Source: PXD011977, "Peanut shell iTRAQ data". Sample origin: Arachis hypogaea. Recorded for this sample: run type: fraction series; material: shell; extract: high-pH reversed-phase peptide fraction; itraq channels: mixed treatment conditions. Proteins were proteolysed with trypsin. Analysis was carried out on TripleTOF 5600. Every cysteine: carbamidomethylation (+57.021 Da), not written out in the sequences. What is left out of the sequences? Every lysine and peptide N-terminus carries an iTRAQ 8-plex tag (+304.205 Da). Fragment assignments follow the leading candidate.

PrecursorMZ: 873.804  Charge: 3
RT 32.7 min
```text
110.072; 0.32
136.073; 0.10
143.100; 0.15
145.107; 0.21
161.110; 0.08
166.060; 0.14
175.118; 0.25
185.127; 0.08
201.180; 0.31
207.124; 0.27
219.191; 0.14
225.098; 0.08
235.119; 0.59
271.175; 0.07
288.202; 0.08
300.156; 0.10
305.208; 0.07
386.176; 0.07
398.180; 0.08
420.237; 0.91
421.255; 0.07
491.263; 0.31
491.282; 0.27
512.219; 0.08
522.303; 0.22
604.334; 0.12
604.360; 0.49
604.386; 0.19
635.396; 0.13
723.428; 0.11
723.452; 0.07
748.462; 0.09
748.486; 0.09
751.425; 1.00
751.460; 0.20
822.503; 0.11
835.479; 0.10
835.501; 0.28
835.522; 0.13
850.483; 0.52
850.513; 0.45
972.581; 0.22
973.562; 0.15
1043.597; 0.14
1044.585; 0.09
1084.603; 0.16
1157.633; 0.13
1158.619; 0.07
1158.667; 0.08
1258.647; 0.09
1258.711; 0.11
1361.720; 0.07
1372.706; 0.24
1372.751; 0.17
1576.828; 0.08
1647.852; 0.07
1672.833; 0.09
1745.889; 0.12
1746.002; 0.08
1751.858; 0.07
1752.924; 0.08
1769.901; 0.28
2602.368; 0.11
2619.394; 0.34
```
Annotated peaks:
b4: 751.425
b1: 420.237
int(PH): 235.119
b5: 850.483
b3: 604.360
parent: 2619.394
immonium H: 110.072
y7: 835.501
y15: 1769.901
b2: 491.282
int(PH-CO): 207.124
y1: 175.118
y8: 972.581
y4: 522.303
y12: 1372.751
b7: 1084.603
y9: 1043.597
y5: 635.396
y10: 1157.633
y11: 1258.711
a5: 822.503
a4: 723.428
immonium Y: 136.073
y14: 1672.833
y6: 748.462
y2: 288.202
int(PHY): 398.180
int(AL): 185.127
int(HS): 225.098
b11: 1576.828
y2-NH3: 271.175
b9: 1361.720
b12: 1647.852
Rank 1: N[Deamidated]ALFVPHYNTNAHSIIYALR [near certain, 99%]
PTMs: deamidation on N1
Formula: C114[13C]7H183N32[15N]O32
Bond coverage: 18 of 19
Observed mass: 2618.390 Da